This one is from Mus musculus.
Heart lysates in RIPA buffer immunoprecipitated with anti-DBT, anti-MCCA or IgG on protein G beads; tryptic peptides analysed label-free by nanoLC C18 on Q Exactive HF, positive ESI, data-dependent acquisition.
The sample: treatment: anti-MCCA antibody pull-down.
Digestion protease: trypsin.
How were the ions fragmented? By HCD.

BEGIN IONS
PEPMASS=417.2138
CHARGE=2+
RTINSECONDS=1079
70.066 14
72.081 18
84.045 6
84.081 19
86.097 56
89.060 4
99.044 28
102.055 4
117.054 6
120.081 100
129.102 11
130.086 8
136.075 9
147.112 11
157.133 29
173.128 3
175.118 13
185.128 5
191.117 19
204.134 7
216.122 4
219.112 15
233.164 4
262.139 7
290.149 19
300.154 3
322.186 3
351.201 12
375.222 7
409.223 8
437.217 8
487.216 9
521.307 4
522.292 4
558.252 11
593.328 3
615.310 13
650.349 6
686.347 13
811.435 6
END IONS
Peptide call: FAAFIDK with a sodium ion in place of a proton (+21.982 Da); the site is not settled (prob. 0.90)
Ion assignments:
ion	m/z
K-NH3 immonium	84.081
L/I immonium	86.097
F immonium	120.081
y1-H2O	129.102
y1-NH3	130.086
y1	147.112
a2	191.117
b2	219.112
b3	290.149
a4	409.223
b4	437.217
y5	615.310
y6	686.347